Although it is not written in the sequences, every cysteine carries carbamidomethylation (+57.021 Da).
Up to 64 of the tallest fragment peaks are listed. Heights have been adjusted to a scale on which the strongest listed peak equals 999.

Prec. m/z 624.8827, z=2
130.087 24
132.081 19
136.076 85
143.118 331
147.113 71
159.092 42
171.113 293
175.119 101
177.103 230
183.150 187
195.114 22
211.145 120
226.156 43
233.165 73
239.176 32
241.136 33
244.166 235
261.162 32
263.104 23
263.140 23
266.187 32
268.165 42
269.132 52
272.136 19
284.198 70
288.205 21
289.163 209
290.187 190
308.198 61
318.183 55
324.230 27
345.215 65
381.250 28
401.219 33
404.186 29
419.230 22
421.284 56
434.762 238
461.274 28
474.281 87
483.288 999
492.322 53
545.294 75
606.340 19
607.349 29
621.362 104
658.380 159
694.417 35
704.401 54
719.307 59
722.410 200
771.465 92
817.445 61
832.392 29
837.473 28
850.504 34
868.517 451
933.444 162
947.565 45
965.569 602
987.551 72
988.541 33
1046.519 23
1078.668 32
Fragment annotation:
- 147.113: y1 +K
- 244.166: y2 +P
- 345.215: y3 +T
- 545.294: y5 +AE
- 658.380: y6 +L
- 771.465: y7 +I
- 868.517: y8 +P
- 434.762: y8++
- 965.569: y9 +P
- 483.288: y9++
- 171.113: b2 +GI
- 284.198: b3 +L
- 381.250: b4 +P
- 130.087: y1-NH3
- 226.156: y2-H2O
- 850.504: y8-H2O
- 947.565: y9-H2O
- 474.281: y9-H2O++
- 266.187: b3-H2O
- 143.118: a2
- 183.150: internal-LP-CO
- 195.114: internal-PP
- 211.145: internal-LP
- 308.198: internal-LPP
- 324.230: internal-ILP
- 421.284: internal-ILPP
- 492.322: internal-PPILA
- 621.362: internal-PPILAE
Leading candidate: GILPPILAETPK, 99%
Modifications: none
Monoisotopic mass: 1247.7489 Da
Matched intensity: 67%
Cleavages seen: 9 of 11
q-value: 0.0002
From protein: Mitochondrial 2-oxodicarboxylate carrier (A0A8R2AP24)
Position in protein: 78-89
Order taken from the database: G1-I2, A8-E9

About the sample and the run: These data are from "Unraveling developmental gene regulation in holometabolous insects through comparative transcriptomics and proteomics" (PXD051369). This sample is of Bombyx mori origin. Sample details: material: whole animal; time: pupa, day 3 post-pupation; stage: pupa. Digestion enzyme: trypsin. Instrument and fragmentation method: Orbitrap Exploris 480, HCD.